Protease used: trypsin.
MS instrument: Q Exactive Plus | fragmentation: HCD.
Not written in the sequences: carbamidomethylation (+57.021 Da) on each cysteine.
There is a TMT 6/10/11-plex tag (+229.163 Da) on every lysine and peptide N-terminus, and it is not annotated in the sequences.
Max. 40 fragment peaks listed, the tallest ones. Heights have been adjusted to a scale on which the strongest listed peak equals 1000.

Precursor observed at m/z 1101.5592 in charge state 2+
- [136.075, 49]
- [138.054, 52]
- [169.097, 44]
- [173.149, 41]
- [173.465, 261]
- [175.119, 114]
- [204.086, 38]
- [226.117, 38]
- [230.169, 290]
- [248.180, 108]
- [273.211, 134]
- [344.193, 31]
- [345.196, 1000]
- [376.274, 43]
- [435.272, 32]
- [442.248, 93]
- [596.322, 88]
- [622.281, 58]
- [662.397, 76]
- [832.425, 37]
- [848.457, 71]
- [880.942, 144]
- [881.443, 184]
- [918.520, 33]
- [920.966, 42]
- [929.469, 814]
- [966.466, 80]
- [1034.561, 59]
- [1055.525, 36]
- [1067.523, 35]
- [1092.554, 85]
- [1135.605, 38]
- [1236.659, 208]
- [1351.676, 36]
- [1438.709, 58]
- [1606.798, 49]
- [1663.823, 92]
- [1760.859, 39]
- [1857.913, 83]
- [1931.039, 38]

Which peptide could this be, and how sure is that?
DPPGPASDTTSVGENIIFR
Confidence: very high, 99%

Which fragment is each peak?
169.097 -> int. PA, 175.119 -> y1, 226.117 -> int. GPA, 230.169 -> whole tag, 345.196 -> b1, 435.272 -> y3, 442.248 -> b2, 596.322 -> b4, 662.397 -> y5, 832.425 -> y16++, 848.457 -> y7, 880.942 -> y17++, 881.443 -> y17++ M+1, 929.469 -> y18++, 966.466 -> b8, 1034.561 -> y9, 1067.523 -> b9, 1092.554 -> precursor-H2O++, 1135.605 -> y10, 1236.659 -> y11, 1351.676 -> y12, 1438.709 -> y13, 1606.798 -> y15, 1663.823 -> y16, 1760.859 -> y17, 1857.913 -> y18

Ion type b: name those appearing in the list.
b1, b2, b4, b8 and b9.

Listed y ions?
y1, y3, y5, y7, y9, y10, y11, y12, y13, y15, y16, y17 and y18.

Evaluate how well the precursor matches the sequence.
The error is -5.8 ppm, given a calculated m/z of 1101.5656.